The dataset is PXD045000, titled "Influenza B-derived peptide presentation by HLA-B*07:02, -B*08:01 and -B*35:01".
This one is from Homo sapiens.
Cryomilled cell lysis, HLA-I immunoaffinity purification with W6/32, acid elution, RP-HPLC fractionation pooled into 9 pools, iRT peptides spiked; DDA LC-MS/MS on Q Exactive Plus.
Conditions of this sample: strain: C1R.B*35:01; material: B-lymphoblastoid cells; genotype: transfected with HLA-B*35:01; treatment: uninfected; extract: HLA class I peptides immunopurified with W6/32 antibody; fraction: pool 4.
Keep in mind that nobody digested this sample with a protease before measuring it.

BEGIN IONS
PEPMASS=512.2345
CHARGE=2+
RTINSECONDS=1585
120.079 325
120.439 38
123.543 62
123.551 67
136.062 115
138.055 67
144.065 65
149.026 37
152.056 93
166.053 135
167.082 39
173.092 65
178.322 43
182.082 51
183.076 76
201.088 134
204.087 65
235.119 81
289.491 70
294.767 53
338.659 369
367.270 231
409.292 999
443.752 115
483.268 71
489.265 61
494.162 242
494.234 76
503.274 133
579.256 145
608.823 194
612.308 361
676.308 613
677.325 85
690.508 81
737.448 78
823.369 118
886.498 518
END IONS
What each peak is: 166.053 y1 | 579.256 y5 | 676.308 y6 | 338.659 y6++ | 823.369 y7 | 201.088 b2 | 612.308 y6-CH4SO | 183.076 b2-H2O | 173.092 a2 | 120.079 F immonium
Ranked matches:
- EAFPGRAEM(+15.99) (prob. 99%)
Mass error: +5.2 ppm; Protein's organism: Homo sapiens; Order not shown by the fragments: E1-A2, G5-E8